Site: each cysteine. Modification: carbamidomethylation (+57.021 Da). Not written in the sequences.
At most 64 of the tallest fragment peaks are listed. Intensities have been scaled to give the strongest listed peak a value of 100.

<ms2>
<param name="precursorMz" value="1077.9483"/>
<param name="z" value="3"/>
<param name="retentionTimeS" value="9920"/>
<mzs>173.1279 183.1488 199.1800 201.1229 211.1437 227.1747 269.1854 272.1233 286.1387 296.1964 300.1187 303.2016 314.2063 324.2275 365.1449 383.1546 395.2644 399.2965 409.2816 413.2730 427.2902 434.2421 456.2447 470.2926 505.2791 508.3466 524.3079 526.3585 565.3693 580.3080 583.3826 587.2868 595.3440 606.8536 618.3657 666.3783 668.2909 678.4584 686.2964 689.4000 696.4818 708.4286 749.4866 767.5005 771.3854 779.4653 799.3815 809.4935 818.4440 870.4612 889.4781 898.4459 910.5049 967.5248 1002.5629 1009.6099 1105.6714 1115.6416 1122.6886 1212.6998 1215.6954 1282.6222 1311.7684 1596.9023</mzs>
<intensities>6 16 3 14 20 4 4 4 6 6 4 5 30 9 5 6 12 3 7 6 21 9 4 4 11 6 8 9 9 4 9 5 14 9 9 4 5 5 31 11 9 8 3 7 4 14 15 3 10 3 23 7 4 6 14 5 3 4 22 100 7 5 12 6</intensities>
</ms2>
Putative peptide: SLILVGLAQNLPDSTLGDLVPLIAEALAMGVK
Certainty: near certain, 99%
Other candidates: none found
Modified residues: none; Formula: C146H251N35O44S; Mass error: +1.0 ppm; Intensity explained: 74%; Backbone bonds with an ion: 20 of 31; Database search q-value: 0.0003
Assignments:
173.13: a2
183.15: internal LP-CO
199.18: internal LI-CO
201.12: b2
211.14: internal LP
227.17: internal LI
272.12: internal AEA
286.14: internal LGD
296.20: b3-H2O
300.12: internal PDS
303.20: y3
314.21: b3
324.23: internal PLI
395.26: internal PLIA
399.30: a4
409.28: b4-H2O
427.29: b4
434.24: y4
505.28: y5
508.35: b5-H2O
524.31: internal PLIAE
526.36: b5
565.37: b6-H2O
583.38: b6
595.34: internal PLIAEA
606.85: y12^2
618.37: y6
678.46: b7-H2O
689.40: y7
749.49: b8-H2O
767.50: b8
818.44: y8
889.48: y9
1002.56: y10
1009.61: b10
1115.64: y11
1122.69: b11
1212.70: y12
1311.77: y13
1596.90: y16

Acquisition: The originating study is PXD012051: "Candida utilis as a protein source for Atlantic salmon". The sample was sourced from Salmo salar. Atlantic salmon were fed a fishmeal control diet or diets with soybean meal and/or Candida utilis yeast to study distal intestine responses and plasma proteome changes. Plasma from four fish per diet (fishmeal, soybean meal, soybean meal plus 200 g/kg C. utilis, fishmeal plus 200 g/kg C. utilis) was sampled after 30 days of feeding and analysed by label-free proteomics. Digestion of the proteins employed trypsin. Recorded on Q Exactive.